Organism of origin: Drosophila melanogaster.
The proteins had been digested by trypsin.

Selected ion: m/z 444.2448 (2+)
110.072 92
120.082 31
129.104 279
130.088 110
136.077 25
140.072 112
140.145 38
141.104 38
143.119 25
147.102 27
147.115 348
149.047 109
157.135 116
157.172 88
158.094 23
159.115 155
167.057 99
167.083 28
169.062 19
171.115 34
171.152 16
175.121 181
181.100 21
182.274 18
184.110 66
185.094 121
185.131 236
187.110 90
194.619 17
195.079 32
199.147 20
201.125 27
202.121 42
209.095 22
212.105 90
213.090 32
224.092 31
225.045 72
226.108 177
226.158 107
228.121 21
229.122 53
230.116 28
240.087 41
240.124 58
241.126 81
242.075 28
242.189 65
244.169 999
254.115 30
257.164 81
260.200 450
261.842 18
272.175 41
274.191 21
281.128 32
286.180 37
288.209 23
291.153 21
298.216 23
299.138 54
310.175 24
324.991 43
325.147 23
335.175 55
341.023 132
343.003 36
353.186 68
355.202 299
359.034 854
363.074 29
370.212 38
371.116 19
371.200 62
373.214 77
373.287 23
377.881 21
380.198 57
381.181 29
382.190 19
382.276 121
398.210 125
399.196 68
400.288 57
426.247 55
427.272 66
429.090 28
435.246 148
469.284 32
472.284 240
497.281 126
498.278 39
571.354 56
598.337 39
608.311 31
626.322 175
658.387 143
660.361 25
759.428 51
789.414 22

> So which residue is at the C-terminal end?
Lysine (K)

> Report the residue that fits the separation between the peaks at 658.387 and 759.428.
The step is 101.041; threonine (T) has residue mass 101.048 and matches it.

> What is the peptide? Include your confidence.
QTSVVEPK (99%)

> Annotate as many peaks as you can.
mz,ion
129.104,y(1)-H2O
130.088,y(1)-NH3
147.115,y(1)
202.121,a(2)
212.105,b(2)-H2O
213.090,b(2)-NH3
226.158,y(2)-H2O
230.116,b(2)
244.169,y(2)
286.180,y(5) 2+
299.138,b(3)-H2O
355.202,y(3)-H2O
373.214,y(3)
398.210,b(4)-H2O
399.196,b(4)-NH3
435.246,parent-H2O 2+
472.284,y(4)
497.281,b(5)-H2O
571.354,y(5)
626.322,b(6)-H2O
658.387,y(6)
759.428,y(7)

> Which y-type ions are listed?
y1, y2, y3, y4, y5, y6 and y7.

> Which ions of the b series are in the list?
b2.